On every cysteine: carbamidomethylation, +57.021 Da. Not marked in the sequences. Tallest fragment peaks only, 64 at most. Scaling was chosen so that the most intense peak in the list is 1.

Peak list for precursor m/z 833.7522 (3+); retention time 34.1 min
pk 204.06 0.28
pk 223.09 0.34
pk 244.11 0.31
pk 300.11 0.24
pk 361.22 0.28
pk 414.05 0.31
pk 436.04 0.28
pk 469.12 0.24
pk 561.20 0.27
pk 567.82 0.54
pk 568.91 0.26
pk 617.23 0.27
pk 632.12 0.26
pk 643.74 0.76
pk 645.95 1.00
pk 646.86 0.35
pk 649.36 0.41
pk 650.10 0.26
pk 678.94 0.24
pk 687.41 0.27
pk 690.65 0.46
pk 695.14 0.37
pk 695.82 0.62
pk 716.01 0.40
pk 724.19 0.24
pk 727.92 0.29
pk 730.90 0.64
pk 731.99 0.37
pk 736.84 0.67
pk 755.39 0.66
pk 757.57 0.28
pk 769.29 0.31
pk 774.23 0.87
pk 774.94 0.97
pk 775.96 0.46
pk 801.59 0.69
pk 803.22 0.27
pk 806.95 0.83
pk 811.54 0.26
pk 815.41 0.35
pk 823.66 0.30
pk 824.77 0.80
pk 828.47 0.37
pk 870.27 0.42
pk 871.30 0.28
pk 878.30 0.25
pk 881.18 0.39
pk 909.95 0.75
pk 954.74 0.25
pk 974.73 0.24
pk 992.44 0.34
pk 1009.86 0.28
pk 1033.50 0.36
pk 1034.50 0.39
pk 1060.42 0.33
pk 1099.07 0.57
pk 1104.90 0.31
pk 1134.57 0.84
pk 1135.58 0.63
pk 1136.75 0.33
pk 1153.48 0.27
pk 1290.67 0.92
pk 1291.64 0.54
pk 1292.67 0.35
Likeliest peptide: [Acetyl]-RTEAQVPALQPPEPGLEGAM[Oxidation]GHR
ID confidence: 0.40
Precursor neutral mass: 2498.235 Da
Fragment annotation: b2 = 300.11 | b11++ = 617.23 | y15++ = 803.22 | b19++ = 992.44

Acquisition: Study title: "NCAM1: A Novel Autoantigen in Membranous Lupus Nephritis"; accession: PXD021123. The origin of the sample is Homo sapiens. Proteolysis: trypsin. Run on Orbitrap Fusion Lumos. The fragment scans are low resolution (about ±0.5 m/z).